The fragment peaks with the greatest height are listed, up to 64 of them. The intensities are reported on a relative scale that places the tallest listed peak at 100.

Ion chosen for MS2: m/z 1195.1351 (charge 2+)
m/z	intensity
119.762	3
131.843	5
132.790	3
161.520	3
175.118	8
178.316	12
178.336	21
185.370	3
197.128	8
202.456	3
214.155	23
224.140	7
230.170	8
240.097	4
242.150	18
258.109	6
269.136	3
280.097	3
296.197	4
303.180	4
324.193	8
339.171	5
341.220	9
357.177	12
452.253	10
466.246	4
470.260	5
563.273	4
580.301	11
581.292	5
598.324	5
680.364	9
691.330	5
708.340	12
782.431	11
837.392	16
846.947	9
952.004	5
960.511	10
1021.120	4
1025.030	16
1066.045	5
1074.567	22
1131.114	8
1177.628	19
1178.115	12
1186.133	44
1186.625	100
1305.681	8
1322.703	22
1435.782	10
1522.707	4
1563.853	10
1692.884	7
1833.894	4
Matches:
- QLVEQVEQIQK[+229.1629]EQNYQR [0.99]
PTMs: a TMT 6/10/11-plex tag on K11; Elemental formula: C100[13C]4H170N29[15N]O34; Precursor error: -1.8 ppm; Bonds covered: 14 of 16; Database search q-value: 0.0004; Source protein: Transmembrane emp24 domain-containing protein 9 (TMED9, Q9BVK6); Position in protein: 170-186
Fragment ions:
1186.625  parent-NH3++
1186.133  parent-H2O++
214.155  a2
1074.567  y15++
1322.703  y8
1177.628  b10-H2O
242.150  b2
1025.030  y14++
837.392  y6
357.177  internal VEQ
708.340  y5
580.301  b5-H2O
782.431  y10++
960.511  y13++
1435.782  y9
1563.853  y10
452.253  b4-H2O
846.947  y11++
341.220  b3
680.364  b6-NH3
1131.114  y16++
175.118  y1
324.193  b3-NH3
230.170  whole tag
1305.681  y8-NH3
1692.884  y11
224.140  b2-H2O
258.109  internal EQ
581.292  b5-NH3
952.004  y13-NH3++
470.260  b4
598.324  b5
1066.045  y15-NH3++
466.246  y3
303.180  y2
240.097  internal EQ-H2O

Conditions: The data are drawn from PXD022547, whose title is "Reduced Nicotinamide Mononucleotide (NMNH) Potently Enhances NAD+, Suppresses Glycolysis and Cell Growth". Sampled organism(s): Homo sapiens. Recorded for this sample: material: cultured cells. Protein digestion was performed with trypsin. Peptides were fragmented with HCD and the spectra were recorded on Orbitrap Fusion Lumos.